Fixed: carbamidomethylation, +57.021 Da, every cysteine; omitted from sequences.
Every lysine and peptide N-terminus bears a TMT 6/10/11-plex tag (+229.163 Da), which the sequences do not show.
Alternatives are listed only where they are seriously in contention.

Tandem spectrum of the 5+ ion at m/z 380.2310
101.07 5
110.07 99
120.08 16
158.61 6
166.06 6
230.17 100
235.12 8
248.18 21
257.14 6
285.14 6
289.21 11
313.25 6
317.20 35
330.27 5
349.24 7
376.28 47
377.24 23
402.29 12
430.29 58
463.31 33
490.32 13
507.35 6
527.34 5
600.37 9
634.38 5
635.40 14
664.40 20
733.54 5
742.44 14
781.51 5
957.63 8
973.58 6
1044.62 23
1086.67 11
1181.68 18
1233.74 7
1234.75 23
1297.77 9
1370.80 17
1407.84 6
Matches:
1. SLPHFEKHSK: 0.99
Mods: only the fixed ones | Precursor mass error: -0.2 ppm | Bond coverage: 9 of 9 | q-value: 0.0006 | Species: Homo sapiens
Fragment ions:
101.07 5 unknown
110.07 99 immonium H
120.08 16 immonium F
158.61 6 unknown
166.06 6 unknown
230.17 100 intact tag
235.12 8 internal PH
248.18 21 unknown
257.14 6 internal HF-CO
285.14 6 internal HF
289.21 11 a1
313.25 6 unknown
317.20 35 b1
330.27 5 unknown
349.24 7 unknown
376.28 47 y1
377.24 23 unknown
402.29 12 a2
430.29 58 b2
463.31 33 y2
490.32 13 unknown
507.35 6 unknown
527.34 5 b3
600.37 9 y3
634.38 5 internal FEK
635.40 14 unknown
664.40 20 b4
733.54 5 unknown
742.44 14 unknown
781.51 5 unknown
957.63 8 y4
973.58 6 unknown
1044.62 23 unknown
1086.67 11 y5
1181.68 18 unknown
1233.74 7 y6
1234.75 23 unknown
1297.77 9 b7
1370.80 17 y7
1407.84 6 unknown

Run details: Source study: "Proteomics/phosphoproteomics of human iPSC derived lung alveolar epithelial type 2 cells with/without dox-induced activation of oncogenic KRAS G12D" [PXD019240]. This sample is of Homo sapiens origin. Recorded for this sample: strain: iPSC line with NKX2-1 GFP and SFTPC tdTomato reporters; material: iPSC-derived alveolar epithelial type 2 cells; genotype: doxycycline-inducible KRAS G12D in AAVS1; extract: whole proteome; tmt mix: doxycycline vs vehicle. Enzyme used for proteolysis: trypsin. Instrument | Q Exactive HF-X. The software merged each recognised isotope cluster into one peak at charge 1.